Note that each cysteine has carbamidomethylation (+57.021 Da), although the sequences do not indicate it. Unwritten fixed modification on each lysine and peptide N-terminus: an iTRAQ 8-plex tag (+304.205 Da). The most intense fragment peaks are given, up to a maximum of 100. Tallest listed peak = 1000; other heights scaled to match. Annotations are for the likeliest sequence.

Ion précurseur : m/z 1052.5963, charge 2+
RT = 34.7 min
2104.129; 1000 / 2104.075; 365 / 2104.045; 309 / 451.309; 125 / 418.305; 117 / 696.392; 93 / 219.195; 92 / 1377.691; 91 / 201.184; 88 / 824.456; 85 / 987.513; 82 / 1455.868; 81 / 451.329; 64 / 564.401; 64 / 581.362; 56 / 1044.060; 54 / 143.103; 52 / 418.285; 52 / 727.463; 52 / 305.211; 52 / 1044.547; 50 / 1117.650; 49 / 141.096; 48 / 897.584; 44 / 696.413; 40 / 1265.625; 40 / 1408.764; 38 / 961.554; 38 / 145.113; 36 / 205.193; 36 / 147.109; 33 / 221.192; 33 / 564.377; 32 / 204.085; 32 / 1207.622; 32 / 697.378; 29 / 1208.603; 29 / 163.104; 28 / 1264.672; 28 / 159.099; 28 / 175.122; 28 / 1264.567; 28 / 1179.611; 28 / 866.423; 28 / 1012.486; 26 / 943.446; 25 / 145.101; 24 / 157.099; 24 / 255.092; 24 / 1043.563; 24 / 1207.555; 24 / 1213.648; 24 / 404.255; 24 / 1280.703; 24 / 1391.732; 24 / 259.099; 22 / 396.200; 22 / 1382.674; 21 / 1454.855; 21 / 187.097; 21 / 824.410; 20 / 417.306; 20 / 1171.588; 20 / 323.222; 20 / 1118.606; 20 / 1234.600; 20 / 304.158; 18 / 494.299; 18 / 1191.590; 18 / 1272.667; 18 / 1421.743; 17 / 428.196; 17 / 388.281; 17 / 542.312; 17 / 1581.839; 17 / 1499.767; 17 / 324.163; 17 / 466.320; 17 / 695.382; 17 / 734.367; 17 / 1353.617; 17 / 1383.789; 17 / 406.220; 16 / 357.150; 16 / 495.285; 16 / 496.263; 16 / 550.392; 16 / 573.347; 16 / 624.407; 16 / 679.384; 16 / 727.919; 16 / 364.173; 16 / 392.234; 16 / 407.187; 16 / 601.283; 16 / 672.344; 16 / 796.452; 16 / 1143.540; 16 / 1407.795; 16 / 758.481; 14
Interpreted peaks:
* 564.401 = y2
* 727.463 = y3
* 897.584 = y5
* 1117.650 = y7
* 1280.703 = y8
* 1408.764 = y9
* 581.362 = b2
* 696.392 = b3
* 824.456 = b4
* 987.513 = b5
* 1044.547 = b6
* 1377.691 = b9
* 1391.732 = y9-NH3
* 796.452 = a4
* 1043.563 = prec-H2O^2+
* 1044.060 = prec-NH3^2+
* 305.211 = tag ion
Call: LYDQYGYGIYIK [0.99]
Modified residues: only the fixed ones
Theoretical neutral mass: 2103.1502 Da
Backbone bonds with an ion: 8 of 11
Neutral mass: 2103.178 Da
Stretches of unproven order: L1-Y2, G8-I9, I11-K12

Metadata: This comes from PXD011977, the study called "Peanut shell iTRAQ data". Origin (species): Arachis hypogaea. The sample: run type: fraction series; material: shell; extract: high-pH reversed-phase peptide fraction; itraq channels: mixed treatment conditions. Digested with trypsin. Acquisition instrument: TripleTOF 5600.